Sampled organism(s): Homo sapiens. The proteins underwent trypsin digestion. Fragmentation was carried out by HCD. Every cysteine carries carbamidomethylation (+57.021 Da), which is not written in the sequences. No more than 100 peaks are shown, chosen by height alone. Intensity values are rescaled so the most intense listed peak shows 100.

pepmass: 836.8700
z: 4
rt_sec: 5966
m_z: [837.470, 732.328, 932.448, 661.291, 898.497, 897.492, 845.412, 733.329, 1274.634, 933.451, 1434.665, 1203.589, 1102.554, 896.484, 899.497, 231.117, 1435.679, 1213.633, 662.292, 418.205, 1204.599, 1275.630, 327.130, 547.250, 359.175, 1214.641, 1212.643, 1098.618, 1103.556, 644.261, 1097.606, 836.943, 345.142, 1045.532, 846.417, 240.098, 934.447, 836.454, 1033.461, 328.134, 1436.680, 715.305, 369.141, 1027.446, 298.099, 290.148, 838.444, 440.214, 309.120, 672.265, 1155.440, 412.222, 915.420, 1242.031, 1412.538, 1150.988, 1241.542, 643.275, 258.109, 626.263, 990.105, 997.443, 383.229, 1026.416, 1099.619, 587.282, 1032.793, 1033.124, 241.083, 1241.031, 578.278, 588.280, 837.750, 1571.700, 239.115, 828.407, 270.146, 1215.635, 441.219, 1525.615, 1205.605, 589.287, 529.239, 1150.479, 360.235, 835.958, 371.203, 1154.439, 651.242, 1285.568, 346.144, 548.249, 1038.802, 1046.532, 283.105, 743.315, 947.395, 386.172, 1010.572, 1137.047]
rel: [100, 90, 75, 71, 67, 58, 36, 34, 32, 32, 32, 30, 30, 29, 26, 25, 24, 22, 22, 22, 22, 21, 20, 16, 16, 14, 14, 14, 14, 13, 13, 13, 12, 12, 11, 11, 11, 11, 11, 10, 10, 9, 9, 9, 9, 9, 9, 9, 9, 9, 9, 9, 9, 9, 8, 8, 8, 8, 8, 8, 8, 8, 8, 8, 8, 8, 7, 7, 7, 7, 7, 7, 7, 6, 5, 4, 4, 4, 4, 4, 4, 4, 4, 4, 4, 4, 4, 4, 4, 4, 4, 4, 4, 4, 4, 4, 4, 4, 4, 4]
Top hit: MVQEQCCHSQLEELHCATGISLANEQDR with an M+1 precursor (confidence 0.85); alternatively other (confidence 0.15)
Modified residues: only the fixed ones | Theoretical neutral mass: 3342.4486 Da | Share of listed intensity explained: 53% | Protein: Fibulin-1 (FBLN1, P23142) | Protein positions: 63-90 | Observed mass: 3343.451 Da (M+1 peak) | Order not fixed by the main ion series: M1-V2, E4-L14, D27-R28
Marked peaks: 231.12 b2, 240.10 int. QE-H2O, 258.11 int. QE, 290.15 y2, 298.10 int. CH, 359.18 b3, 418.21 y3, 529.24 y4-H2O, 547.25 y4, 548.25 y4 13C, 643.28 y5-H2O, 644.26 y5-NH3, 661.29 y5, 662.29 y5 13C, 715.31 y6-NH3, 732.33 y6, 733.33 y6 13C, 845.41 y7, 846.42 y7 13C, 915.42 y8-NH3, 932.45 y8, 933.45 y8 13C, 934.45 y8 13C2, 1026.42 b16-H2O^2, 1045.53 y9, 1046.53 y9 13C, 1102.55 y10, 1103.56 y10 13C, 1203.59 y11, 1204.60 y11 13C, 1205.61 y11 13C2, 1241.03 b21-H2O^2, 1241.54 b21-H2O^2 13C, 1274.63 y12, 1275.63 y12 13C, 1434.67 y13, 1435.68 y13 13C, 1436.68 y13 13C2, 1571.70 y14